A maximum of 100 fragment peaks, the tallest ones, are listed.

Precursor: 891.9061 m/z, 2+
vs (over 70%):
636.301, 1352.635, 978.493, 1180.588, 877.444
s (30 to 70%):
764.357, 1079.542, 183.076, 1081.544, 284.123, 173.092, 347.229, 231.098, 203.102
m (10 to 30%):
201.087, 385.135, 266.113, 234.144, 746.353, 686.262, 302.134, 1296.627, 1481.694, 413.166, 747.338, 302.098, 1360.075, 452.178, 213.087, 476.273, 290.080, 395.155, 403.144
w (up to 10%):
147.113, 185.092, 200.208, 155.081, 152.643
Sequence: EATEGDTTTLQC[Carbamidomethyl]ELSK (very strong, 99%)
Modified residues: carbamidomethylation on C12
Calculated mass: 1781.7989 Da
Intensity explained: 85%
Bonds covered: 13 of 15
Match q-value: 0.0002
Source protein: Obscurin (Obscn, A2AAJ9)
Species: Mus musculus
Neutral mass: 1781.798 Da
Annotation:
147.113 → y_1
234.144 → y_2
347.229 → y_3
476.273 → y_4
636.301 → y_5
764.357 → y_6
877.444 → y_7
978.493 → y_8
1079.542 → y_9
1180.588 → y_10
1352.635 → y_12
201.087 → b_2
302.134 → b_3
746.353 → y_6-H2O
747.338 → y_6-NH3
183.076 → b_2-H2O
284.123 → b_3-H2O
413.166 → b_4-H2O
686.262 → b_7-H2O
173.092 → a_2
185.092 → int(TT-H2O)
203.102 → int(TT)
213.087 → int(TE-H2O)
231.098 → int(TE)
290.080 → int(C[Carbamidomethyl]E)
302.098 → int(EGD)
403.144 → int(TEGD)

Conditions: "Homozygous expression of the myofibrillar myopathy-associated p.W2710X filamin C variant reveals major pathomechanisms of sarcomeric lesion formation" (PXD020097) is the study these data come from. The biological source of the sample is Mus musculus. Experimental condition: material: soleus muscle fiber sarcoplasm, laser-microdissected; extract: tryptic digest. Protease for the digest: trypsin. Acquisition instrument: Q Exactive.